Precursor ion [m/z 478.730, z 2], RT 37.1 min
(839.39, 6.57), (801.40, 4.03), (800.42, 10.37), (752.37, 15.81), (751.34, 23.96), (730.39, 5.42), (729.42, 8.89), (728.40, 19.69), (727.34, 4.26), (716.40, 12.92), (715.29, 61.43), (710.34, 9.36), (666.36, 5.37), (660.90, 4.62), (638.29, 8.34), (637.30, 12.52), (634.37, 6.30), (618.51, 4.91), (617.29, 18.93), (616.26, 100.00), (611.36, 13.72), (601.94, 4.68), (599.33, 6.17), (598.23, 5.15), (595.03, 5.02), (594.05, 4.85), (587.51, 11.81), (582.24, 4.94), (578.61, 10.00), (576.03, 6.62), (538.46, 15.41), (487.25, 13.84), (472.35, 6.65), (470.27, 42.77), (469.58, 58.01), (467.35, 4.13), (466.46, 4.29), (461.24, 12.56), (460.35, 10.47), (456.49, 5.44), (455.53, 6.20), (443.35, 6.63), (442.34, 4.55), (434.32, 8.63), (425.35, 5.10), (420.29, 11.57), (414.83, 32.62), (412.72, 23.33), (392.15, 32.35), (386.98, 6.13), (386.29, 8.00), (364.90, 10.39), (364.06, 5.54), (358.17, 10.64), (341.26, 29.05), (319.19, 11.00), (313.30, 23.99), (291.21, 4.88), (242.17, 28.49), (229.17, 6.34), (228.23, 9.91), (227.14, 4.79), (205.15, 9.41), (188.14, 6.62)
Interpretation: AGLVEEMHA
Probability: 0.99
Alternatives: none
Mods: none | Elemental formula: C40H65N11O14S | Theoretical neutral mass: 955.4433 Da | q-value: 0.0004 | Taxon: Homo sapiens | Neutral mass: 955.445 Da | Order not shown by the fragments: H8-A9
Labelled peaks:
m/z 616.26: y5
m/z 715.29: y6
m/z 469.58: precursor-H2O^2
m/z 414.83: y7^2
m/z 341.26: b4
m/z 242.17: b3
m/z 617.29: y5 iso1
m/z 487.25: y4
m/z 716.40: y6 iso1
m/z 358.17: y3
m/z 434.32: b8^2 or y8-H2O^2
m/z 443.35: y8^2
m/z 839.39: a8
m/z 599.33: b6
m/z 730.39: b7
m/z 598.23: y5-H2O
m/z 227.14: y2

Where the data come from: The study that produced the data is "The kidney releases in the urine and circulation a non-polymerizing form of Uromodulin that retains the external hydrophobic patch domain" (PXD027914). The sample comes from Homo sapiens. Conditions of this sample: method: Orbitrap Fusion Lumos, chymotrypsin digest, CID. Digestion: chymotrypsin. The fragments were produced by CID. Fragments were measured at unit resolution, so match them within 0.5 m/z.